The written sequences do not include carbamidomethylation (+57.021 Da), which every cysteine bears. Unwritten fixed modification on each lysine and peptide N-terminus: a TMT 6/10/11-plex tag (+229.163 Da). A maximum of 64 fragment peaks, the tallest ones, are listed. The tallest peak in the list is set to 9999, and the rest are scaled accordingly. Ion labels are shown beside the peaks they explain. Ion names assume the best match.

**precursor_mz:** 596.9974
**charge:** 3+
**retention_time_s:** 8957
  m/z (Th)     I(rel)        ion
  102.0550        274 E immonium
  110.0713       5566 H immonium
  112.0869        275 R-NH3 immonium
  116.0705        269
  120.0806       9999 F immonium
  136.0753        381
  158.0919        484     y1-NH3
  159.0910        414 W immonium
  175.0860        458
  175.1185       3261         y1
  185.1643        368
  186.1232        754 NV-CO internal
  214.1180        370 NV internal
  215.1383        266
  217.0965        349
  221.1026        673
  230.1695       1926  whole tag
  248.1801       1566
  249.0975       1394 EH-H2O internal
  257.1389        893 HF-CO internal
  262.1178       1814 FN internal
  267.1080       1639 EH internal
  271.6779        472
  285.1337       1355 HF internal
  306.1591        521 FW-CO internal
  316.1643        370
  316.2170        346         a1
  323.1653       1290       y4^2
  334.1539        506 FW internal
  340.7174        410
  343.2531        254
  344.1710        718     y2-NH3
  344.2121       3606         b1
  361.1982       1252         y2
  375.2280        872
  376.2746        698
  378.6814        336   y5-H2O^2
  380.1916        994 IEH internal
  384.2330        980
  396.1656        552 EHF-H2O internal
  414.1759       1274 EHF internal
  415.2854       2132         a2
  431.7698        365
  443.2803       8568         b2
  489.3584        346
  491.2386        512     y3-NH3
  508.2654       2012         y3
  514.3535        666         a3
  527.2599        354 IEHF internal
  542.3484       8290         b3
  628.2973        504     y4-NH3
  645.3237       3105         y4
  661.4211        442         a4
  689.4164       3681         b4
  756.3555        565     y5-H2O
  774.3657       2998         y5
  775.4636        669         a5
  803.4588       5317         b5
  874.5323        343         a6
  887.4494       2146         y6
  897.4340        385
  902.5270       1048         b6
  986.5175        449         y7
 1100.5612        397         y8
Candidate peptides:
1. NVVFNVIEHFWR | near certain, 99%
Modifications: only the fixed ones
Chemical formula: C83[13C]4H126N21[15N]O19
Calculated mass: 1787.9674 Da
Precursor error: +1.7 ppm
Intensity explained: 90%
Bonds covered: 11 of 11
From protein: Synaptosomal-associated protein 47 (Snap47, Q8R570)
Residues: 88-99

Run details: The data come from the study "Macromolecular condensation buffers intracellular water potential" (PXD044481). The biological source of the sample is Mus musculus. The sample: material: primary lung fibroblasts; tmt channels: control, hypoosmotic, hyperosmotic, low temperature, high temperature (duplicates) mixed in one run. Proteins were proteolysed with trypsin. For these measurements the instrument was Q Exactive and fragmentation was done by HCD.